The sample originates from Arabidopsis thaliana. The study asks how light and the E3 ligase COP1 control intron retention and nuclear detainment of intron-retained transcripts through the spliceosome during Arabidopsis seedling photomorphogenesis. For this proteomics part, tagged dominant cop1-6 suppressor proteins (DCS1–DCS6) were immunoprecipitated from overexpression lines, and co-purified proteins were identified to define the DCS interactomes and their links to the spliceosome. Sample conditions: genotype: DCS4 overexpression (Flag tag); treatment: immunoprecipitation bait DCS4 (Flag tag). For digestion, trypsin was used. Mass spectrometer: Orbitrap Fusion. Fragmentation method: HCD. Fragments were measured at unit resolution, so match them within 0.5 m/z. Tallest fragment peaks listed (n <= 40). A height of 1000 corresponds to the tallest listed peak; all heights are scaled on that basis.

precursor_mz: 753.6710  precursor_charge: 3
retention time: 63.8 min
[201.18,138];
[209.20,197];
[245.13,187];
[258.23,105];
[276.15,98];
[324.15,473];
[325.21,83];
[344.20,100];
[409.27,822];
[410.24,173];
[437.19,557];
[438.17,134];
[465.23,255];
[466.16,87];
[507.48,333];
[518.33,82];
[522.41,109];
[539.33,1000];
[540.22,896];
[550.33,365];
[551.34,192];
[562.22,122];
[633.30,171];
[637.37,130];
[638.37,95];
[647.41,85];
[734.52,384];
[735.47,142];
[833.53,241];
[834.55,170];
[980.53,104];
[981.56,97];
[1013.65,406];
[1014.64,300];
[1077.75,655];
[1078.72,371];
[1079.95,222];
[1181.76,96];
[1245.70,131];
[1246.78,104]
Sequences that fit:
  (pyro)-QPDLLSM(ox)DDPAPM(ox)VSELEEK | very strong
Modified residues: cyclisation to pyroglutamate on the N-terminus, oxidation on M7 and oxidation on M13; Formula: C95H151N21O38S2; Calculated mass: 2257.9970 Da; Intensity explained: 53%; Neutral mass: 2257.991 Da; Order not shown by the fragments: Q1-P2, M7-D9, P10-A11, L17-E18, E19-K20
Explained peaks: 209.20: b_2; 258.23: y_2-H2O; 276.15: y_2; 324.15: b_3; 437.19: b_4; 438.17: b_4 isotope; 518.33: y_4; 522.41: a_5; 539.33: y_9++; 550.33: b_5; 637.37: b_6; 647.41: y_5; 734.52: y_6; 735.47: y_6 isotope; 833.53: y_7; 980.53: y_8; 1077.75: y_9; 1078.72: y_9 isotope; 1245.70: y_11; 1246.78: y_11 isotope